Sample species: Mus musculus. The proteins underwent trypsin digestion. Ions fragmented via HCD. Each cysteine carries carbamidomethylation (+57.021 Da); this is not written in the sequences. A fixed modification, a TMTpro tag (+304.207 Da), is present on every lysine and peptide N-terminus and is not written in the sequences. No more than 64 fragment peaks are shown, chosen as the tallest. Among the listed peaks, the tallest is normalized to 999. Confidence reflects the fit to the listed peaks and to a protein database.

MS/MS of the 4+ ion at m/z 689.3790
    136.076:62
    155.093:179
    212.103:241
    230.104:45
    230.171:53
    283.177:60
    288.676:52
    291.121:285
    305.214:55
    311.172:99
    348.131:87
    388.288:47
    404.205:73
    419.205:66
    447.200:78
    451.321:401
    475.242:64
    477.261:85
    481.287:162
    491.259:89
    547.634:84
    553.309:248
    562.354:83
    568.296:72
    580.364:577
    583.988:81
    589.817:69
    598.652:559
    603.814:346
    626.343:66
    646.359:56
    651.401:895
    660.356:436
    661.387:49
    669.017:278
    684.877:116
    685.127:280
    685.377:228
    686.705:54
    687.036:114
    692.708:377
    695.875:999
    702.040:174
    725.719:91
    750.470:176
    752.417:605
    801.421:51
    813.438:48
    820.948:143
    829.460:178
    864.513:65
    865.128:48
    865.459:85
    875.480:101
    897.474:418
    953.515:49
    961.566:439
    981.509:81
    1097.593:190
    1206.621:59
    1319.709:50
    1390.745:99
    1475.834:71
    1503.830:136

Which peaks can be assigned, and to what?
- 451.321: y(1) +K
- 580.364: y(2) +E
- 651.401: y(3) +A
- 750.470: y(4) +V
- 864.513: y(5) +N
- 961.566: y(6) +P
- 481.287: y(6)(2+)
- 626.343: y(8)(2+) +HH(+15.99)
- 646.359: y(15)(3+)
- 288.676: b(2)(2+) +RD
- 981.509: b(5) +QNY
- 491.259: b(5)(2+)
- 568.296: b(7)(2+) +PG
- 1206.621: b(8) +A
- 603.814: b(8)(2+)
- 1319.709: b(9) +I
- 660.356: b(9)(2+)
- 1390.745: b(10) +A
- 695.875: b(10)(2+)
- 1503.830: b(11) +I
- 752.417: b(11)(2+)
- 820.948: b(12)(2+) +H
- 547.634: b(12)(3+)
- 897.474: b(13)(2+) +H(+15.99)
- 598.652: b(13)(3+)
- 669.017: b(15)(3+) +PN
- 702.040: b(16)(3+) +V
- 725.719: b(17)(3+) +A
- 562.354: y(2)-H2O
- 1097.593: y(7)-NH3
- 801.421: b(4)-NH3
- 953.515: a(5)
- 1475.834: a(11)
- 684.877: p-H2O(4+)
- 685.127: p-NH3(4+)
- 212.103: int(PN)
- 291.121: int(HH(+15.99))
- 311.172: int(PNV)
- 404.205: int(IHH(+15.99))
- 475.242: int(AIHH(+15.99))
- 136.076: Imm-Y
- 305.214: intact tag
- 685.377: p-NH3(4+) 13C

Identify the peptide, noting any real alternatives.
  RDQNYPGAIAIHH(+15.99)PNVAEK (probable)

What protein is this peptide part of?
Protease 1 (P15636, Achromobacter lyticus), residues 342 to 360.

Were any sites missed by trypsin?
1 missed: after R1.